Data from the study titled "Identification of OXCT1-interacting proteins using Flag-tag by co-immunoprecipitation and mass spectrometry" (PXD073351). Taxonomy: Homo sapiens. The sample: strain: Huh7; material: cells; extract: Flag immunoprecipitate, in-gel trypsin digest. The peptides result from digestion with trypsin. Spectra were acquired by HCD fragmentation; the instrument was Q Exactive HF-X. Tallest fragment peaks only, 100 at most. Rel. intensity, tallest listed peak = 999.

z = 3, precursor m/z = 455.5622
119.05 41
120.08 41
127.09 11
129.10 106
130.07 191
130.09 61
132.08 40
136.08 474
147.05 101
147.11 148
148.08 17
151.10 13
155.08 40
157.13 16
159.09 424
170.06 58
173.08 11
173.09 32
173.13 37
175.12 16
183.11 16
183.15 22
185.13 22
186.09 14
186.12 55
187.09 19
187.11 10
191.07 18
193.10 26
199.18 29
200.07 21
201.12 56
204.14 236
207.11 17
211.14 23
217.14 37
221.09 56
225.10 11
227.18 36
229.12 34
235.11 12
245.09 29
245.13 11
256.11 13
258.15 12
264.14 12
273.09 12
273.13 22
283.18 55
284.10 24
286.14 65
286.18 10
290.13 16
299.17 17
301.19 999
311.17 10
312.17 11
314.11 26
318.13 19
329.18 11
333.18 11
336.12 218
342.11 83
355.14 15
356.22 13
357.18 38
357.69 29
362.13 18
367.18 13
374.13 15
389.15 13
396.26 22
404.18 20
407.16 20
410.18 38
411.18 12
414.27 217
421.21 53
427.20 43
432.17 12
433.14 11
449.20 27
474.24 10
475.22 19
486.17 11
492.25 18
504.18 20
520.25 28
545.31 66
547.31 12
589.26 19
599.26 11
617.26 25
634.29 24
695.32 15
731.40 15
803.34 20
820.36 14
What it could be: {"YGDLANWMIPGK": "near certain"}
Elemental formula: C63H93N15O17S; Mass error: +3.9 ppm; Matched intensity: 74%; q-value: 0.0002; Order taken from the database: Y1-G2
Interpreted peaks: 301.19 (y3); 136.08 (immonium Y); 159.09 (immonium W); 204.14 (y2); 336.12 (b3); 414.27 (y4); 147.11 (y1); 129.10 (y1-H2O); 545.31 (y5); 286.14 (internal-GDL); 130.09 (y1-NH3); 221.09 (b2); 201.12 (internal-DL-CO); 283.18 (y3-H2O); 186.12 (y2-H2O); 421.21 (a4); 155.08 (internal-PG); 357.18 (internal-GDLA); 217.14 (internal-MI-CO); 229.12 (internal-DL); 357.69 (y6-NH3(2+)); 520.25 (b5); 449.20 (b4); 193.10 (a2); 617.26 (b6-NH3); 634.29 (b6); 211.14 (internal-IP); 185.13 (internal-LA); 183.15 (internal-IP-CO); 396.26 (y4-H2O); 803.34 (b7-NH3); 318.13 (internal-WM); 492.25 (a5); 299.17 (internal-LAN); 157.13 (internal-LA-CO); 290.13 (internal-WM-CO); 731.40 (y6); 186.09 (internal-AN); 820.36 (b7); 151.10 (y3(2+)); 432.17 (internal-NWM); 127.09 (internal-PG-CO); 245.13 (internal-MI); 187.11 (y2-NH3)